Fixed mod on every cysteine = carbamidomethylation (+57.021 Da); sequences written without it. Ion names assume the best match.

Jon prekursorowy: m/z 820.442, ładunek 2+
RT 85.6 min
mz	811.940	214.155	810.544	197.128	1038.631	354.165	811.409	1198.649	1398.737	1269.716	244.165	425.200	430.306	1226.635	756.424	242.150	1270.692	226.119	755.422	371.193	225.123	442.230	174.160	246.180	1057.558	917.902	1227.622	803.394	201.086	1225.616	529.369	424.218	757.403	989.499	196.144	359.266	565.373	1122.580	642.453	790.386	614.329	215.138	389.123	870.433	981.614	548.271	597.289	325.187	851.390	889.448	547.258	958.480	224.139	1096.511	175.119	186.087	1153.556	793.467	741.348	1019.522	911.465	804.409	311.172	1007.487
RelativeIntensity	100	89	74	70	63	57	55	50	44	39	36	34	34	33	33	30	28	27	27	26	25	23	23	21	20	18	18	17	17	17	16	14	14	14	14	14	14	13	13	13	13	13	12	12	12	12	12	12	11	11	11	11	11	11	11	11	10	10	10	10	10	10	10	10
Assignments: 201.09: int. EA | 214.16: a(2) | 224.14: b(2)-H2O | 225.12: b(2)-NH3 | 242.15: b(2) | 246.18: y(2) | 354.17: b(3)-NH3 | 359.27: y(3) | 371.19: b(3) | 389.12: int. CGGN | 424.22: b(4)-H2O | 425.20: b(4)-NH3 | 430.31: y(4) | 442.23: b(4) | 529.37: y(5) | 565.37: int. PALVAL | 642.45: y(6) | 756.42: y(15) 2+ | 810.54: y(8) | 811.94: p-NH3 2+ | 981.61: y(10) | 1038.63: y(11) | 1198.65: y(12) | 1269.72: y(13) | 1398.74: y(14)
Proposed peptide: QIEACGGNPALVALVK
Confidence: firm
Lower-ranked matches: none close
Monoisotopic mass: 1638.8763 Da | Explained intensity: 56% | Cleavages seen: 12 of 15 | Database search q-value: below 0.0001 | Precursor neutral mass: 1638.869 Da | Order not shown by the fragments: G7-N8, P9-A10, V15-K16

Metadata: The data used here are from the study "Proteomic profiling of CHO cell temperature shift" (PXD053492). organism=Cricetulus griseus. Recorded for this sample: strain: CHO-K1 (monoclonal antibody producing); material: cells; medium: SFM-II; treatment: 37 °C (no shift). Protease for the digest: trypsin. The mass spectrometer used was Orbitrap Eclipse, with HCD as the fragmentation method.